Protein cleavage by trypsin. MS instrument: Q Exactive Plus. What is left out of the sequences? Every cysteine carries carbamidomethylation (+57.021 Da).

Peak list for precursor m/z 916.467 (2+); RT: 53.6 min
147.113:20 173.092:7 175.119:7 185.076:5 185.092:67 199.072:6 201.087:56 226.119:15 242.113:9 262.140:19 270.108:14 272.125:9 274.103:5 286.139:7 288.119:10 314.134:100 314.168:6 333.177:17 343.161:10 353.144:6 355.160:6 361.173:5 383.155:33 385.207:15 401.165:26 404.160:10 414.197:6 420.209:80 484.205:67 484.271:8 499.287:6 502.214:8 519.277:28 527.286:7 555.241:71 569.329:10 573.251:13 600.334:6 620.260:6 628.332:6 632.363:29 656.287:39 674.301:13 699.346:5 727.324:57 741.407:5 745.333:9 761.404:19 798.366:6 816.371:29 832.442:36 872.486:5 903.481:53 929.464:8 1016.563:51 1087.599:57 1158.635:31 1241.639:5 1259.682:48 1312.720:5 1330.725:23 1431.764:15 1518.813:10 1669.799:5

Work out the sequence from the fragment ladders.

Precursor at m/z 916.467 and 2+, hence neutral mass 1830.919 Da.

y ladder from the C-terminus, baseline water + proton = 19.018:
y1 147.113: +128.095 = K
y2 262.140: +115.027 = D
y3 333.177: +71.037 = A
y4 420.209: +87.032 = S
y5 519.277: +99.068 = V
y6 632.363: +113.086 = L/I
y7 761.404: +129.041 = E
y8 832.442: +71.038 = A
y9 903.481: +71.039 = A
y10 1016.563: +113.082 = L/I
y11 1087.599: +71.036 = A
y12 1158.635: +71.036 = A
y13 1259.682: +101.047 = T
y14 1330.725: +71.043 = A
y15 1431.764: +101.039 = T
y16 1518.813: +87.049 = S
Last y ion to MH+: 313.11 = a gap, not read here

Start at 1.007 (a proton) and follow the b series from the N-terminus:
b2 185.092: +184.085 = a gap, perhaps P + S
b3 314.134: +129.042 = E
b4 401.165: +87.031 = S
b5 502.214: +101.049 = T
b6 573.251: +71.037 = A
b7 674.301: +101.050 = T
b8 745.333: +71.032 = A
b9 816.371: +71.038 = A
b10 929.464: +113.093 = L/I

Reading, N- to C-terminus: {184.085}ESTATAALAAELVSADK (unresolved stretches are given as masses). I and L are not distinguished.

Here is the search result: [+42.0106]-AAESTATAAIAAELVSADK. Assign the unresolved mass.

184.085: [+42.0106]-AA, 184.085 by calculation
The whole peptide comes to 1830.921 Da, against 1830.919 measured.

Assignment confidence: 99%
Peak annotations:
| m/z | ion |
|---|---|
| 147.113 | y1 |
| 173.092 | internal TA |
| 185.092 | b2 |
| 201.087 | internal AE |
| 262.140 | y2 |
| 270.108 | internal AES-H2O |
| 272.125 | internal AAE |
| 274.103 | internal SAD |
| 286.139 | a3 |
| 288.119 | internal AES |
| 314.134 | b3 |
| 333.177 | y3 |
| 361.173 | internal STAT |
| 383.155 | b4-H2O |
| 385.207 | internal IAAE |
| 401.165 | b4 |
| 420.209 | y4 |
| 484.205 | b5-H2O |
| 502.214 | b5 |
| 519.277 | y5 |
| 555.241 | b6-H2O |
| 573.251 | b6 |
| 632.363 | y6 |
| 656.287 | b7-H2O |
| 674.301 | b7 |
| 727.324 | b8-H2O |
| 745.333 | b8 |
| 761.404 | y7 |
| 798.366 | b9-H2O |
| 816.371 | b9 |
| 832.442 | y8 |
| 903.481 | y9 |
| 929.464 | b10 |
| 1016.563 | y10 |
| 1087.599 | y11 |
| 1158.635 | y12 |
| 1259.682 | y13 |
| 1312.720 | y14-H2O |
| 1330.725 | y14 |
| 1431.764 | y15 |
| 1518.813 | y16 |